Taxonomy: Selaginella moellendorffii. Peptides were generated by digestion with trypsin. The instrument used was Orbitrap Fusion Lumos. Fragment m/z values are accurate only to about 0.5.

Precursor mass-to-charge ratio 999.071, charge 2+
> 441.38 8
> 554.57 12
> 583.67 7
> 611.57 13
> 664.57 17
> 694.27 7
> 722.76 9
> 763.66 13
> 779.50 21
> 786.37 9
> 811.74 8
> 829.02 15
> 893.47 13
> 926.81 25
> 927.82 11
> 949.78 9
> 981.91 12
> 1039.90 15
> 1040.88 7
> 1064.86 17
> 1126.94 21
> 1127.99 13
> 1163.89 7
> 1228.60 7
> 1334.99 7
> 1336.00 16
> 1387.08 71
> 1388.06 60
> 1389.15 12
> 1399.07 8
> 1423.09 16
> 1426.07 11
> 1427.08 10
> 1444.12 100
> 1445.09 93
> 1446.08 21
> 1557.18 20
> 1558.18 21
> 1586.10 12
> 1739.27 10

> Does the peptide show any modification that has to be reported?
None to report.

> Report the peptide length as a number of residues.
19 residues in total.

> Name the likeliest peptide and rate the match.
VLEVLGPYSIDNGGPLLLK, high, 99%

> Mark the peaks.
811.74	y8
926.81	y9
1039.90	y10
1126.94	y11
1387.08	y13
694.27	y13 2+
1444.12	y14
722.76	y14 2+
1557.18	y15
893.47	y17 2+
949.78	y18 2+
441.38	b4
554.57	b5
611.57	b6
1426.07	y14-H2O
927.82	y9 13C
1040.88	y10 13C
1127.99	y11 13C
1388.06	y13 13C
1427.08	y14-H2O 13C
1445.09	y14 13C
1558.18	y15 13C

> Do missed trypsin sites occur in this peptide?
The peptide contains none.

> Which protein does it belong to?
Peptidase M20 dimerisation domain-containing protein (SELMODRAFT_114521, D8SDD4), residues 40 to 58; the same sequence is also encoded elsewhere (other genes: 1).

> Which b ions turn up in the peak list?
b4, b5 and b6.